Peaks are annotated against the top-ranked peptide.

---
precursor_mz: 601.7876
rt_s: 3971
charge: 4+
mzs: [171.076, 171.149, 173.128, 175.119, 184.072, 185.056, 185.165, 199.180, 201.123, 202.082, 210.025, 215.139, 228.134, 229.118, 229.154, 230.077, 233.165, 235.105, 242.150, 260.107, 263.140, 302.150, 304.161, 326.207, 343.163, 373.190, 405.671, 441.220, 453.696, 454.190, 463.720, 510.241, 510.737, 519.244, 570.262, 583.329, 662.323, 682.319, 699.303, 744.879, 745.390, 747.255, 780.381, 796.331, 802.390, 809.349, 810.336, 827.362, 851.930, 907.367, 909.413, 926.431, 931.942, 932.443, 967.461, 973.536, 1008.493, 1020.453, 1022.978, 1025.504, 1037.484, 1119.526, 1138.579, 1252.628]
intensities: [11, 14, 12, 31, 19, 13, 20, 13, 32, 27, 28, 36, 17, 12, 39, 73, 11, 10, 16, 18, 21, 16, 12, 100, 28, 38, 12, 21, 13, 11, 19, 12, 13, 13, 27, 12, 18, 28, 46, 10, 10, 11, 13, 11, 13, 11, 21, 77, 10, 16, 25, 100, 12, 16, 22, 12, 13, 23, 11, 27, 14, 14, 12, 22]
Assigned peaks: y1 = 175.119 | int DI-CO = 201.123 | a2 = 202.082 | int NL = 228.134 | int DI = 229.118 | b2 = 230.077 | int IQ = 242.150 | int C(cam)V = 260.107 | y2 = 304.161 | b3 = 343.163 | y6-NH3(2+) = 405.671 | y3 = 441.220 | b4-NH3 = 454.190 | y7(2+) = 463.720 | y4 = 570.262 | y5 = 699.303 | y12(2+) = 744.879 | b14-H2O(2+) = 780.381 | y13(2+) = 802.390 | y6-H2O = 809.349 | y6-NH3 = 810.336 | y6 = 827.362 | y14(2+) = 851.930 | y7-NH3 = 909.413 | y7 = 926.431 | y15(2+) = 931.942 | y15(2+)+i = 932.443 | y16(2+) = 967.461 | y17-NH3(2+) = 1022.978 | y8 = 1025.504 | y9 = 1138.579 | y10 = 1252.628
ID: NDIQAC(cam)VDHVNLVVQEEHER
Confidence: very high
Modified residues: carbamidomethylation on C6
Precursor error: -1.0 ppm
Bond coverage: 17 of 19
From protein: Ras GTPase-activating-like protein IQGAP1 (IQGAP1, P46940)
Neutral mass: 2403.121 Da

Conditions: The sample derives from Homo sapiens. Sample details: material: lung tissue; clinical group: adjacent non-malignant lung tissue; method: nanoLC-MS/MS, Q Exactive Plus, data-dependent, label-free. Peptides were fragmented with HCD.